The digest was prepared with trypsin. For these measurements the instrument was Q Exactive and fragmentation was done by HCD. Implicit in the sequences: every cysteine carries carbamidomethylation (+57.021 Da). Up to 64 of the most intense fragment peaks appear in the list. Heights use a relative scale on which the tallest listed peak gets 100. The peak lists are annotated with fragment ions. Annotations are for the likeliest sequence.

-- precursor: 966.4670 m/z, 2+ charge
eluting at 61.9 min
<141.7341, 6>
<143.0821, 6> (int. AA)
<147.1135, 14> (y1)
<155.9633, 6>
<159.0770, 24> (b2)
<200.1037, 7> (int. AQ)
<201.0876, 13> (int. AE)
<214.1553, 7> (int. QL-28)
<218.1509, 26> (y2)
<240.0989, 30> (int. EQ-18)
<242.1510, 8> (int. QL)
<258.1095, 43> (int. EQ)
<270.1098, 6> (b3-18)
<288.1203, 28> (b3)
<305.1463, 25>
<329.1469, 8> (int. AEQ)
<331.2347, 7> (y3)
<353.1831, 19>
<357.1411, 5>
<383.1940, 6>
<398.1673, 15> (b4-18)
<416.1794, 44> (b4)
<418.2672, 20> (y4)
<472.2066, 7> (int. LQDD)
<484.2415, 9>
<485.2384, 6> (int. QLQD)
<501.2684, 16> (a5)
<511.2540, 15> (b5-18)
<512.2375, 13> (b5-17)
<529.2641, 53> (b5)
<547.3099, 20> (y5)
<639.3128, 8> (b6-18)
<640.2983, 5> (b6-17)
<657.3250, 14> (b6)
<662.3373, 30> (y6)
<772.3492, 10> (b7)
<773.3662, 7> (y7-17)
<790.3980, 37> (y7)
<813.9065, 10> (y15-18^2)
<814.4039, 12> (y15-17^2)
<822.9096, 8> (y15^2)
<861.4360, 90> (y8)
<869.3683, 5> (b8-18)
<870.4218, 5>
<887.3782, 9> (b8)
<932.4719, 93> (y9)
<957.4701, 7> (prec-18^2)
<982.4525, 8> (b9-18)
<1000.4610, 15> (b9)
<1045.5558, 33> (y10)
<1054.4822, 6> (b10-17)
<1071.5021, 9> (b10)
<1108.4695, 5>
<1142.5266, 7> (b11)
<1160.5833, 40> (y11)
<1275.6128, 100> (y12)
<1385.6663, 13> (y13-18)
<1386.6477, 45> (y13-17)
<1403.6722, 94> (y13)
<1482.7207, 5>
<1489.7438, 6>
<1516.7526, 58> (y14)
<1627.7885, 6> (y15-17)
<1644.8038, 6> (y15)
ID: SAEQLQDDLAAQDESIAK - 99%
Modified residues: none | Elemental formula: C79H130N22O34 | Error: +3.9 ppm | Share of listed intensity explained: 93% | Cleavages seen: 16 of 17 | Stretches of unproven order: S1-A2